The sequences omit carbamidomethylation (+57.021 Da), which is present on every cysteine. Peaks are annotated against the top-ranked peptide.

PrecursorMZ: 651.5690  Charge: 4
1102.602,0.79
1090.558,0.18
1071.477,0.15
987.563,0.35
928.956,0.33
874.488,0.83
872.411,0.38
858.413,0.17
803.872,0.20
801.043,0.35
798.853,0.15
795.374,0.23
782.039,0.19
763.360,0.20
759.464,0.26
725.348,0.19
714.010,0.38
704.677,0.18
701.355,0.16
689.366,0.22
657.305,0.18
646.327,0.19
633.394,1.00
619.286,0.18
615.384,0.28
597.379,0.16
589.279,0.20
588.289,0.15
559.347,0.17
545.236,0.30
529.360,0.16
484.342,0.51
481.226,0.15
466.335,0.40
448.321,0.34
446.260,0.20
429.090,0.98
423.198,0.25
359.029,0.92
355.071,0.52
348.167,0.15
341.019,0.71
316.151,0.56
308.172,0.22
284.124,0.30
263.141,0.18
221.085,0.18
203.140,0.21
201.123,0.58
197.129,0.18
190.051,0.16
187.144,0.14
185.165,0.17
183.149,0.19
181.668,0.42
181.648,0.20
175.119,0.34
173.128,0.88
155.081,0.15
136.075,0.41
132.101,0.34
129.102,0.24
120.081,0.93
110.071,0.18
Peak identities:
mz,ion
110.07,imm(H)
120.08,imm(F)
132.10,y1
203.14,y2
284.12,internal-PGE
308.17,b3
316.15,internal-ESV
423.20,b4
545.24,internal-PGEFGG
646.33,b7-H2O
714.01,b20 3+
725.35,y14 2+
782.04,b22 3+
801.04,b23 3+
803.87,b15 2+
872.41,b16 2+
928.96,b17 2+
Best hit: LGHDLAGLDDFHESVHLPGEFGGAL (0.90)
Mods: none
Elemental formula: C117H171N31O37
Precursor error: +0.6 ppm
Backbone bonds with an ion: 10 of 24
Source protein: Riboflavin biosynthesis protein RibBA (ribBA, P9WHF1)
Protein positions: 401-425
Species: Mycobacterium tuberculosis
Precursor neutral mass: 2602.247 Da
Residues whose order the peaks leave open: L1-H3, L5-F11, H12-V15, P18-E20, F21-G22

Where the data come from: Sample: Mycobacterium tuberculosis H37Rv. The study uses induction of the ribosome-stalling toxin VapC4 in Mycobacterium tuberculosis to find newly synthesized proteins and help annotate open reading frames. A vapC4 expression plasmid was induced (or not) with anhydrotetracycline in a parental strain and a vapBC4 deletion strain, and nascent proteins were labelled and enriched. The peptides result from digestion with trypsin. The mass spectrometer was Orbitrap Eclipse.